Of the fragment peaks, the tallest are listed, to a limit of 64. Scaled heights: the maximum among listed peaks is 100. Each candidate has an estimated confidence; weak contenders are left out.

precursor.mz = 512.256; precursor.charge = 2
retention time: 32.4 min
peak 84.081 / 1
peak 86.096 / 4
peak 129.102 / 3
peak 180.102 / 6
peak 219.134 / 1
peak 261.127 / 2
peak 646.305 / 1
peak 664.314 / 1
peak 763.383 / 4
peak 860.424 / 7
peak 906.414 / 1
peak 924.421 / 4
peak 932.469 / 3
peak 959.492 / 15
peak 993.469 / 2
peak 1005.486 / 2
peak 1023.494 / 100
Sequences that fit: {"IM[Oxidation]VDDSKTV": "probable, 90%"}
Modifications: oxidation on M2 | Elemental formula: C42H74N10O17S | Backbone bonds with an ion: 3 of 8 | Source protein: Talin-1 (TLN1, Q9Y490) | Position in protein: 100-108 | Species: Homo sapiens
Assignments: 219.134 [y2], 664.314 [y6], 763.383 [y7], 261.127 [b2], 646.305 [y6-H2O], 84.081 [imm K-NH3], 86.096 [imm L/I]

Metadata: Organism of origin: Homo sapiens. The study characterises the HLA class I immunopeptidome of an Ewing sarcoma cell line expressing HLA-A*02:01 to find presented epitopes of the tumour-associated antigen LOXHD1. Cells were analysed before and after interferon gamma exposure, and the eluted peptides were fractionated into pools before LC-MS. The sample: run type: fraction series; strain: SK-N-MC expressing HLA-A*02:01; material: cells; health: Ewing sarcoma; treatment: untreated; extract: HLA class I peptides (bb7.2 immunoprecipitation); fraction: 3. A protease was not used on the sample before the peptides were measured. Data acquired on Orbitrap Fusion.